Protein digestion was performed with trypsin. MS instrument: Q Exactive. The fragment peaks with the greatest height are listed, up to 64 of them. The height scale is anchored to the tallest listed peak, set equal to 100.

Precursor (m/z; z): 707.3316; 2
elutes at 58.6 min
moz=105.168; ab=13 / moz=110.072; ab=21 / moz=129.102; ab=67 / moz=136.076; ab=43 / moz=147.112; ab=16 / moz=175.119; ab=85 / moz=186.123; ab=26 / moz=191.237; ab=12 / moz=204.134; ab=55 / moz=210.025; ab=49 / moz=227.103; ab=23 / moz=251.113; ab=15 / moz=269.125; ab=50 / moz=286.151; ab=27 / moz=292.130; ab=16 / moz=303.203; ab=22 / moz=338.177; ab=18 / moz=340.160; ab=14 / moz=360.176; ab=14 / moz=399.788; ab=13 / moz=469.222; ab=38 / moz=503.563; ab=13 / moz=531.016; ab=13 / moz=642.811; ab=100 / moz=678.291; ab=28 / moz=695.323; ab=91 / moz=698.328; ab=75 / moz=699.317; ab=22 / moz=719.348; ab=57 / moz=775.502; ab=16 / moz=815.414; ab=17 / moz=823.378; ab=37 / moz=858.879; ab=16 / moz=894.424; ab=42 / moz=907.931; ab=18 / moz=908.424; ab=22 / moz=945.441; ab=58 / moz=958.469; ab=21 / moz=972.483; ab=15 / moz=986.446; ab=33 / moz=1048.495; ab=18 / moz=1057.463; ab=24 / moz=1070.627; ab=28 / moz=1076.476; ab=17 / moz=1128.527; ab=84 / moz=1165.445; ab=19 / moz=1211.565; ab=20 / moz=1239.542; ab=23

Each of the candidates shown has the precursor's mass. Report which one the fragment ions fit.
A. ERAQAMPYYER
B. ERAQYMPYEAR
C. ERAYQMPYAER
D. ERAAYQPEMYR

ERAAYQPEMYR, labeled D. Match counts for b and y ions: 6 for A, 6 for B, 7 for C and 15 for D.

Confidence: 0.99
Assignments: 642.811 y10 2+, 695.323 y5, 175.119 y1, 1128.527 y9, 698.328 precursor-H2O 2+, 945.441 b8, 719.348 b6, 269.125 b2-NH3, 136.076 Imm-Y, 469.222 y3, 823.378 y6, 986.446 y7, 678.291 y5-NH3, 286.151 b2, 1057.463 y8, 1239.542 b10, 227.103 internal-PE, 338.177 y2, 1048.495 a9, 1076.476 b9, 292.130 internal-YQ, 360.176 b6 2+, 340.160 b3-NH3